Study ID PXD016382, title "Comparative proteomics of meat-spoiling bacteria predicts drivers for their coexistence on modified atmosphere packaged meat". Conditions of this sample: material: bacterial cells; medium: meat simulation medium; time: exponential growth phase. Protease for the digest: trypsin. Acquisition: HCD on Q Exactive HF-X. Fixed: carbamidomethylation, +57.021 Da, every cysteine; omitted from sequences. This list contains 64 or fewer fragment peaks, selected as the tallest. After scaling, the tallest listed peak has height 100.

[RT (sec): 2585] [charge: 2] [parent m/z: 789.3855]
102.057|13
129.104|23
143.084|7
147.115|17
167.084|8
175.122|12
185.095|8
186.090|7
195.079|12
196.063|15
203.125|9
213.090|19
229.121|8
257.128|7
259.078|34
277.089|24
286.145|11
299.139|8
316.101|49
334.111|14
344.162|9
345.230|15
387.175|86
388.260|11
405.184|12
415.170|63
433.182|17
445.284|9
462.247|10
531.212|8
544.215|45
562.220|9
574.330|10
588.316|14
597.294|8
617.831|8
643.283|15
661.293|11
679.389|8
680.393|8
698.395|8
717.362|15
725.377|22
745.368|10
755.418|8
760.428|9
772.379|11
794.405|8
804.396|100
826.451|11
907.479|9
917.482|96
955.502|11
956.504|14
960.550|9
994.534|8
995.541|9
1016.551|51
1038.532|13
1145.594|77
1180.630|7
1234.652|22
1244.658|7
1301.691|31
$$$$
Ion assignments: y1 175.122, y3 345.230, y5 588.316, y6 717.362, y7 804.396, y8 917.482, y9 1016.551, y10 1145.594, y11 1244.658, y12 1301.691, b2 277.089, b3 334.111, b4 433.182, b5 562.220, b6 661.293, b2-64 213.090, b2-18 259.078, b3-18 316.101, b4-18 415.170, b5-18 544.215, b6-64 597.294, b6-18 643.283, a1 102.057, a4 405.184, int VE 229.121, int GVE 286.145
Sequence: EM(+15.99)GVEVISENEGLR
Confidence: 0.90
Formula: C64H108N18O26S; Monoisotopic mass: 1576.7403 Da; Precursor error: +10.2 ppm; Share of listed intensity explained: 62%; Bond coverage: 10 of 13; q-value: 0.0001; Residues the ladder does not order: E1-M2, N10-E11, G12-L13